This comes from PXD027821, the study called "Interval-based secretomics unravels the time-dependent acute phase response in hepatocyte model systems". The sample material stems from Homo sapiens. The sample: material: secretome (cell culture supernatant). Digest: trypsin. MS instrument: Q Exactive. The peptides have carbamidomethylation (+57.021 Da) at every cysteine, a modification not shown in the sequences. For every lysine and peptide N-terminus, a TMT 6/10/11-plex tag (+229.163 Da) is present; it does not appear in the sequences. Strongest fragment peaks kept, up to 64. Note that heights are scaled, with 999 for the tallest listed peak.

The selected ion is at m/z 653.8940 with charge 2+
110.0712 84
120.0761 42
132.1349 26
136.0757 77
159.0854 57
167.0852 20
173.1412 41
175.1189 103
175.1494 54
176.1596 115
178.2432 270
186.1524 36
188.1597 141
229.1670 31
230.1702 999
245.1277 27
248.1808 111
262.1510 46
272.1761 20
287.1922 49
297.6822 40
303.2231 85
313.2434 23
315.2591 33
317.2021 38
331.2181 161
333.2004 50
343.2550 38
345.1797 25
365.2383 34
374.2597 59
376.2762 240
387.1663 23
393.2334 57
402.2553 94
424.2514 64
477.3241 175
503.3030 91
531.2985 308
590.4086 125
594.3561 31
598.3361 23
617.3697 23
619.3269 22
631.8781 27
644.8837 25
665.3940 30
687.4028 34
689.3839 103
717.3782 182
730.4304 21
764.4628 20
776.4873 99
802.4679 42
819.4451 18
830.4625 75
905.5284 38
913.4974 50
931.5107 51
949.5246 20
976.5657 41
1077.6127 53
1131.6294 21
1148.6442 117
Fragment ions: 376.2762 [y1 +K], 477.3241 [y2 +T], 590.4086 [y3 +L], 776.4873 [y4 +W], 905.5284 [y5 +E], 976.5657 [y6 +A], 331.2181 [b1 +T], 402.2553 [b2 +A], 531.2985 [b3 +E], 717.3782 [b4 +W], 830.4625 [b5 +L], 931.5107 [b6 +T], 913.4974 [b6-H2O], 303.2231 [a1], 374.2597 [a2], 503.3030 [a3], 689.3839 [a4], 802.4679 [a5], 644.8837 [precursor-H2O 2+], 387.1663 [int. AEW], 230.1702 [tag ion]
Interpretation: TAEWLTK (confident)
Modifications: only the fixed ones
Precursor error: +2.8 ppm
Bond coverage: 6 of 6
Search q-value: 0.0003
Neutral mass: 1305.773 Da
Residues the ladder does not order: none